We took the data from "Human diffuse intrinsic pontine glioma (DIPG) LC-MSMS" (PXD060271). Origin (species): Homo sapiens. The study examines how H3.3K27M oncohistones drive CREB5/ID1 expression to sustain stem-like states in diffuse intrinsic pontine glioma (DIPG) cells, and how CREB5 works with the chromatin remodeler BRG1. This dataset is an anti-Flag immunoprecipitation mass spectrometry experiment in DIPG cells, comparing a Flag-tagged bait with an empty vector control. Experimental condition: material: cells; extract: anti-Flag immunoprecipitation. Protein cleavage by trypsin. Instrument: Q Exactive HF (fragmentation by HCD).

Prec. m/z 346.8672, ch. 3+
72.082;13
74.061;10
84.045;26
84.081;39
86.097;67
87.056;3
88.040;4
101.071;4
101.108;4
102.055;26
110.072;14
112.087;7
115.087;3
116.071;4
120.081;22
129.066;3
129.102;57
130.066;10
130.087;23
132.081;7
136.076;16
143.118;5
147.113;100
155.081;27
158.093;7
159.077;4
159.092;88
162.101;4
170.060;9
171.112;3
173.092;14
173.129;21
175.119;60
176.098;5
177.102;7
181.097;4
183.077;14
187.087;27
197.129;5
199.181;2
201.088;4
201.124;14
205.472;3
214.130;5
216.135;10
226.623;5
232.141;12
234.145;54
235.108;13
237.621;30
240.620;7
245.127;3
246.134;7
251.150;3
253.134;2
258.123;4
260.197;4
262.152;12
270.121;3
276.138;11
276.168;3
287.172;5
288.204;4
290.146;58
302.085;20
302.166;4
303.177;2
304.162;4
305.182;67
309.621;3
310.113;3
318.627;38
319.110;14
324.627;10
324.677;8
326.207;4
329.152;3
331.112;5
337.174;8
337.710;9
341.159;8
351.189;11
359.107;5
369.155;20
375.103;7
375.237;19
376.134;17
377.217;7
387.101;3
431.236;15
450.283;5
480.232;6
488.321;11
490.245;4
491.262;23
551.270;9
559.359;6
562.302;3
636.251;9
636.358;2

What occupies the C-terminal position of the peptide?
Arginine, written R.

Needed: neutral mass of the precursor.
Applying (m/z − 1.00728) × 3 yields 1037.580 Da.

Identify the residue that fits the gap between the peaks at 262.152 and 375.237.
The spacing comes out at 113.085. That corresponds to leucine or isoleucine (L/I), residue mass 113.084.

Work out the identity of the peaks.
m/z 175.119: y1+
m/z 262.152: y2+
m/z 375.237: y3+
m/z 488.321: y4+
m/z 559.359: y5+
m/z 214.130: b2+
m/z 351.189: b3+
m/z 176.098: b3++
m/z 480.232: b4+
m/z 240.620: b4++
m/z 551.270: b5+
m/z 276.138: b5++
m/z 158.093: y1-NH3+
m/z 245.127: y2-NH3+
m/z 84.045: imm. E-H2O
m/z 86.097: imm. L/I
m/z 102.055: imm. E
m/z 110.072: imm. H
m/z 112.087: imm. R-NH3

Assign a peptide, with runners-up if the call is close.
GRHEALLSR (0.99)

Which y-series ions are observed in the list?
y1, y2, y3, y4 and y5.

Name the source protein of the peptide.
ATP-binding cassette sub-family B member 6 (ABCB6, Q9NP58), residues 806 to 814.

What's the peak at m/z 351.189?
For m/z 351.189, the assignment is b3+: the first 3 residues (GRH), charge 1+.